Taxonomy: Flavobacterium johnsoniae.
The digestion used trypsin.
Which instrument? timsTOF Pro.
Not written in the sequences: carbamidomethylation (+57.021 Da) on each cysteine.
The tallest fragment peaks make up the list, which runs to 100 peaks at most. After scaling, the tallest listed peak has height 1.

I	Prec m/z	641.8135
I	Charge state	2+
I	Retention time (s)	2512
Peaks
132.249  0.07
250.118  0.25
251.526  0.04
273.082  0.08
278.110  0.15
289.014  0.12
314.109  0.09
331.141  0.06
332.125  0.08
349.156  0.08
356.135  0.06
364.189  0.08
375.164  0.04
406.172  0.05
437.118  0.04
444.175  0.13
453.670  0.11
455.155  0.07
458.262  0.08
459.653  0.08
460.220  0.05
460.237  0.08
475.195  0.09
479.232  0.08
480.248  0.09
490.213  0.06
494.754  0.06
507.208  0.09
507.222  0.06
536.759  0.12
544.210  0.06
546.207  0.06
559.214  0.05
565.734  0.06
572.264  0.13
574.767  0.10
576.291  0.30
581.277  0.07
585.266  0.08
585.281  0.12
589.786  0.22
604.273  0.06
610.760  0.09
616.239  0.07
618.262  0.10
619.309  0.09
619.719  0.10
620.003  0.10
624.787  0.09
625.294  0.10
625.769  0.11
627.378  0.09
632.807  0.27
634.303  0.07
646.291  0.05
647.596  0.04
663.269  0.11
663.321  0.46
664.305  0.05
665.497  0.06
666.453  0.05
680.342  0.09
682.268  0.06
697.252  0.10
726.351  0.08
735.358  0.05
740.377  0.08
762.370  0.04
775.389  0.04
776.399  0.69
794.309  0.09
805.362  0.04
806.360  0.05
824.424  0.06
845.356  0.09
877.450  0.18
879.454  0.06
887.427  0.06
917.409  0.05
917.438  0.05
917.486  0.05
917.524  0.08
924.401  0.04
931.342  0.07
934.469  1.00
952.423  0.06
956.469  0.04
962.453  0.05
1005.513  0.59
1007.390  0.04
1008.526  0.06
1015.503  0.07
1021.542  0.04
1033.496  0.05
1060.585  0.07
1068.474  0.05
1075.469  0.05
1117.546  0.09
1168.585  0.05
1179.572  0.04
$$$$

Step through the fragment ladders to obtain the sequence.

The precursor at m/z 641.8135 with charge 2+ has a neutral mass of 1281.612 Da.

For the y series, read from the C-terminus and start from water plus a proton (19.018):
y? 576.291: +557.273 = residues not identified by this step
y? 663.321: +87.030 = S
y? 776.399: +113.078 = L/I
y? 877.450: +101.051 = T
y? 934.469: +57.019 = G
y? 1005.513: +71.044 = A
y? 1168.585: +163.072 = Y
The last y ion falls 114.03 short of MH+, which corresponds to N

b-ion series, N-terminus onward, starting at 1.007 (a proton):
b2 278.110: +277.103 = possibly N + Y
b3 349.156: +71.046 = A
b4 406.172: +57.016 = G
b5 507.222: +101.050 = T

Together the steps give NYAGTLS<gap 557.273>, with each open stretch written as its mass. L stands for leucine or isoleucine, which have the same mass.

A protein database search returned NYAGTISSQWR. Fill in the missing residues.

557.273 = SQWR (calculated 557.271)
Calculated mass 1281.610 Da; observed 1281.612 Da.

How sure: 0.99
What each peak is:
ion	m/z
a2	250.12
b2	278.11
b3-H2O	331.14
b3-NH3	332.13
b3	349.16
b4	406.17
y9-NH3^2	494.75
b5	507.22
y4	576.29
precursor-H2O^2	632.81
y5-NH3	646.29
y5	663.32
y6	776.40
y7	877.45
y8-NH3	917.44
y8	934.47
y9	1005.51
y10	1168.59